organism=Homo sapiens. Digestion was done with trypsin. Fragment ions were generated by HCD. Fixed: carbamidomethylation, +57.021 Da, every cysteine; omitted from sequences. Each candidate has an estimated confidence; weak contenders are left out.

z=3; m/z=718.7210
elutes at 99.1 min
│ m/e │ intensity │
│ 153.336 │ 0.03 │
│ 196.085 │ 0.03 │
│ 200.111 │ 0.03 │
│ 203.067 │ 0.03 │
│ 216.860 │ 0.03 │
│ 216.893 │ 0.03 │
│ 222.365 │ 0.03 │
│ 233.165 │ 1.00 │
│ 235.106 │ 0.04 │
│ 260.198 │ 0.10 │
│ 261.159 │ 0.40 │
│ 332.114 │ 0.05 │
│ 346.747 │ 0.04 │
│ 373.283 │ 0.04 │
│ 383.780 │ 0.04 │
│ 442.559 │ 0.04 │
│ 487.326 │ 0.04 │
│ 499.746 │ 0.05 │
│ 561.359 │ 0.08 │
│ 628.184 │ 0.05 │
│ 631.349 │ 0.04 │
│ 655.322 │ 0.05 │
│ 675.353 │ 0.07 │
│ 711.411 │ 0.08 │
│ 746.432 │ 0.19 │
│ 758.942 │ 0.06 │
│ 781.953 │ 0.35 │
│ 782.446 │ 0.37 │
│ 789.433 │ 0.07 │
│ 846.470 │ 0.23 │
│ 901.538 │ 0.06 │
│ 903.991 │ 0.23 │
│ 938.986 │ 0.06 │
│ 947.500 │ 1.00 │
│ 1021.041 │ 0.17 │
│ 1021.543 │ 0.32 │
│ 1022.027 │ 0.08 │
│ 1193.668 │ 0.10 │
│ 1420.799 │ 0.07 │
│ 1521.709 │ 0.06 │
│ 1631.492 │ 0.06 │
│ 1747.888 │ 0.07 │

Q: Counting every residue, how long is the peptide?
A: A total of 19 residues.

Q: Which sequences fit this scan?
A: LFSDEAANIYERAISTLLK - 99%

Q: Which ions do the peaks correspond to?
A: 260.198 y2 +LK, 373.283 y3 +L, 561.359 y5 +ST, 1193.668 y10, 1420.799 y12 +NI, 746.432 y13²⁺ +A, 781.953 y14²⁺ +A, 846.470 y15²⁺ +E, 903.991 y16²⁺ +D, 947.500 y17²⁺ +S, 1021.041 y18²⁺ +F, 261.159 b2 +LF, 938.986 b17-H2O²⁺, 233.165 a2, 203.067 internal SD, 235.106 internal FS, 1021.543 y18²⁺ iso1